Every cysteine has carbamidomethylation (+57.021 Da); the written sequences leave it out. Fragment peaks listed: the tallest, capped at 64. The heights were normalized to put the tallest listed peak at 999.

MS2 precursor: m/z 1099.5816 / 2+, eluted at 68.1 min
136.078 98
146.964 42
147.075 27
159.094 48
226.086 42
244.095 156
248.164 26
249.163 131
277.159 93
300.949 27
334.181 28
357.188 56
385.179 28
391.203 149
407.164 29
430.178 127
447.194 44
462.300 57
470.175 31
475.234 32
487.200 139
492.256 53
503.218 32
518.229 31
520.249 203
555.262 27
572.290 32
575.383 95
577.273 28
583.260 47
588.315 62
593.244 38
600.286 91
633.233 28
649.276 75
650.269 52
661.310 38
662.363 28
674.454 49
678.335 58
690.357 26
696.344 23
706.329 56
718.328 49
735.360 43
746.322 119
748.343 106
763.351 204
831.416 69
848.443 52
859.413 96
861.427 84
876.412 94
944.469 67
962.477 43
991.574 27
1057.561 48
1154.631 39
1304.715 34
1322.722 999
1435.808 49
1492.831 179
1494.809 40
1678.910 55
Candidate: YINEWGIPAYDAMVLTLTK - firm
Molecular formula: C103H156N22O29S; Monoisotopic mass: 2197.1129 Da; Precursor error: +16.2 ppm; Cleavages seen: 11 of 18; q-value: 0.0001; Order not shown by the fragments: Y1-I2, P8-A9, Y10-M13, T16-L17, T18-K19
Identified fragments:
136.078 98 immonium Y
146.964 42 n/a
147.075 27 n/a
159.094 48 immonium W
226.086 42 NE-H2O internal
244.095 156 NE internal
248.164 26 y2
249.163 131 a2
277.159 93 b2
300.949 27 n/a
334.181 28 n/a
357.188 56 n/a
385.179 28 n/a
391.203 149 b3
407.164 29 n/a
430.178 127 NEW internal
447.194 44 PAYD internal
462.300 57 y4
470.175 31 n/a
475.234 32 n/a
487.200 139 NEWG internal
492.256 53 a4
503.218 32 b4-NH3
518.229 31 PAYDA internal
520.249 203 b4
555.262 27 n/a
572.290 32 n/a
575.383 95 y5
577.273 28 n/a
583.260 47 n/a
588.315 62 n/a
593.244 38 n/a
600.286 91 n/a
633.233 28 n/a
649.276 75 PAYDAM internal
650.269 52 n/a
661.310 38 n/a
662.363 28 n/a
674.454 49 y6
678.335 58 a5
690.357 26 n/a
696.344 23 n/a
706.329 56 b5
718.328 49 n/a
735.360 43 a6
746.322 119 b6-NH3
748.343 106 n/a
763.351 204 b6
831.416 69 n/a
848.443 52 n/a
859.413 96 b7-NH3
861.427 84 n/a
876.412 94 n/a
944.469 67 n/a
962.477 43 n/a
991.574 27 n/a
1057.561 48 n/a
1154.631 39 y10
1304.715 34 y12-H2O
1322.722 999 y12
1435.808 49 y13
1492.831 179 y14
1494.809 40 n/a
1678.910 55 y15

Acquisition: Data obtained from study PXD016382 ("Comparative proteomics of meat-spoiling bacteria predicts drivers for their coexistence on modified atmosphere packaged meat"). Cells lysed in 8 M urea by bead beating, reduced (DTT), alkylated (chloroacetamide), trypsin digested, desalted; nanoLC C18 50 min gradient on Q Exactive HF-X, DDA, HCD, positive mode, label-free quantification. Conditions of this sample: material: bacterial cells; medium: meat simulation medium; time: exponential growth phase. Enzyme: trypsin. Which instrument and fragmentation? Q Exactive HF-X and HCD.